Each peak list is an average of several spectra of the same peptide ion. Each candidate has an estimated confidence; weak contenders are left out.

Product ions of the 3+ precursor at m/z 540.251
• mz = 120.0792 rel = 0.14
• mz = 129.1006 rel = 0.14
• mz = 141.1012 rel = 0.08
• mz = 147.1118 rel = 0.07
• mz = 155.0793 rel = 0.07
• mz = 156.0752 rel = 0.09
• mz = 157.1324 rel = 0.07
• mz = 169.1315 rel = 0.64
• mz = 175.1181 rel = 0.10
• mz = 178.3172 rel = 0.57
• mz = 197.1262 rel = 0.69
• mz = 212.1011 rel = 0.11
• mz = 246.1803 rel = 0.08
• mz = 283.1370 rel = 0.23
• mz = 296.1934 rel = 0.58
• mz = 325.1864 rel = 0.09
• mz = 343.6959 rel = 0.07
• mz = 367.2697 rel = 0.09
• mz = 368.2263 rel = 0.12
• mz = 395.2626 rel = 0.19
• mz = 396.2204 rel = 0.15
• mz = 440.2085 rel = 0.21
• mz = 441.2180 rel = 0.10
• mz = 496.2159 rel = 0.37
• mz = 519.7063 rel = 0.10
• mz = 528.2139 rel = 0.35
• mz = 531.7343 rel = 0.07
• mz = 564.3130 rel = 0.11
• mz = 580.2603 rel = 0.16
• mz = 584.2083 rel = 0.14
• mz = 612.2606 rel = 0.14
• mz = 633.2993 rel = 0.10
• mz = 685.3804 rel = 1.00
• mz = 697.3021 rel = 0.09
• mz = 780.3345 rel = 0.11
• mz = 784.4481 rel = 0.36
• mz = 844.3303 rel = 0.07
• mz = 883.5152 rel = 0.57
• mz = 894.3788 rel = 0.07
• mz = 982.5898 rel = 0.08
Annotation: y1 (175.12) | y4 (584.21) | y5 (697.30) | y6 (844.33) | y8^2 (528.21) | y10^2 (612.26) | b2 (155.08) | b3 (283.14) | b4 (396.22) | b6 (564.31) | y5-64 (633.30) | y6-64 (780.33) | y7-64 (894.38) | y8-64^2 (496.22) | y8-17^2 (519.71) | y10-64^2 (580.26) | a4 (368.23)
ID: GPQLPAPNM[Oxidation]LM[Oxidation]M[Oxidation]DR, probability 99%
Chemical formula: C66H111N19O22S3; Matched intensity: 29%; Cleavages seen: 8 of 13; Taxon: Escherichia coli; Stretches of unproven order: G1-P2, P5-A6, P7-N8, M11-D13

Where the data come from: The sample derives from Escherichia coli. The peptide ions were fragmented by HCD.